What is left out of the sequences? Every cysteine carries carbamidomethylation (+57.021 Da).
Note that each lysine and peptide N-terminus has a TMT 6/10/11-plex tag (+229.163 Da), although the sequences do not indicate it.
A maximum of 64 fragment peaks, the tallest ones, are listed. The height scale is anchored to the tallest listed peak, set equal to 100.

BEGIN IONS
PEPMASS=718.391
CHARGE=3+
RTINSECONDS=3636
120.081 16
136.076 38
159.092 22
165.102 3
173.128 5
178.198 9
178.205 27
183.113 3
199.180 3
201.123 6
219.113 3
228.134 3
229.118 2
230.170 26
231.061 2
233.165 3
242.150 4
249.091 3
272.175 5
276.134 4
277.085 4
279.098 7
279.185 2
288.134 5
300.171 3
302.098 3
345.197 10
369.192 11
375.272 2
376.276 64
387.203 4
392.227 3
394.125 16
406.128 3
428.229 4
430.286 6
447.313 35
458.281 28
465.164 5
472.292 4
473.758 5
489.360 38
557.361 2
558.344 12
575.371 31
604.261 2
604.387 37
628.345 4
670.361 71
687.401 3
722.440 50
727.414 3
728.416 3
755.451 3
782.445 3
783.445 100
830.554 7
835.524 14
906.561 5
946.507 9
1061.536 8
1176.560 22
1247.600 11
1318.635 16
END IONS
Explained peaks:
376.276	y1
447.313	y2
575.371	y3
722.440	y4
835.524	y5
906.561	y6
345.197	b1
458.281	b2
670.361	b4
783.445	b5
946.507	b6
1061.536	b7
1176.560	b8
1247.600	b9
1318.635	b10
557.361	y3-H2O
558.344	y3-NH3
430.286	a2
755.451	a5
201.123	int. DL-CO
229.118	int. DL
231.061	int. DD
276.134	int. FQ
279.098	int. YD
302.098	int. DDA
394.125	int. YDD
465.164	int. YDDA
604.261	int. PDLYD
120.081	F immonium
136.076	Y immonium
230.170	whole tag
Candidate peptides: {"DIPDLYDDAAIFQAK": "99%"}
Formula: C93[13C]8H155N19[15N]2O30; Calculated mass: 2152.1458 Da; Intensity explained: 72%; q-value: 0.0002; Order taken from the database: P3-D4

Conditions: Sample species: Mus musculus. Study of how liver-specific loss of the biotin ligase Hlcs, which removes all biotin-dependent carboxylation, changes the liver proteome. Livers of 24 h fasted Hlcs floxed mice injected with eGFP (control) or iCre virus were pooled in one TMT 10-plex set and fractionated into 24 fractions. Sample details: run type: fraction series; material: liver; genotype: Hlcs floxed; time: 24 h fasted; tmt mix: eGFP-injected control and iCre-injected Hlcs liver knockout; fraction: 1. Proteolysis was carried out with trypsin. Peptides were fragmented with HCD and the spectra were recorded on Orbitrap Fusion Lumos.